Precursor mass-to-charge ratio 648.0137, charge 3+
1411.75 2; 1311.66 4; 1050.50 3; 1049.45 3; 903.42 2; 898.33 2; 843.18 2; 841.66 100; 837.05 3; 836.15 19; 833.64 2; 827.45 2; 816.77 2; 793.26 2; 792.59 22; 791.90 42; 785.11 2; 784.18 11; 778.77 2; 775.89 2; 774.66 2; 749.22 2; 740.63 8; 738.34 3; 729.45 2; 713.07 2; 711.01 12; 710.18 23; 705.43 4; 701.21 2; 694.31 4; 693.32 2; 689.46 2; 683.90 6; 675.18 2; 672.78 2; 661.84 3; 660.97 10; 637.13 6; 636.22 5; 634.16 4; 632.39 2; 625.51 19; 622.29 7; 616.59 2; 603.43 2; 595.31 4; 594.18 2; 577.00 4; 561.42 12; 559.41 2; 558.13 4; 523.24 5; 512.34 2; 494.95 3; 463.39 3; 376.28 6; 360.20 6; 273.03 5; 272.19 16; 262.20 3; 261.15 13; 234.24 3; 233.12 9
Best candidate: FLVYVANFDEK[TMT6plex]DPR (very strong, 99%)
PTMs: a TMT 6/10/11-plex tag on K11 | Intensity explained: 60% | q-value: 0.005 | Observed mass: 1941.019 Da | Order taken from the database: F1-L2, N7-D12, P13-R14
Labelled peaks:
mz,ion
233.12,a2
261.15,b2
272.19,y2
360.20,b3
523.24,b4
561.42,y12+++
622.29,b5
625.51,y8++
660.97,y9++
710.18,y10++
791.90,y11++
836.15,b12++
841.66,y12++

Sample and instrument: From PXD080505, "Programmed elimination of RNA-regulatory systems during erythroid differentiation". The study's record names Homo sapiens and Mus musculus. Sample conditions: material: sorted blood reticulocytes; method: TMT multiplexed, SPS-MS3 with FAIMS; fraction: BPRP fraction 09. Enzymatic digestion was performed using trypsin. Peptide fragmentation: CID. Fragment m/z values are accurate only to about 0.5.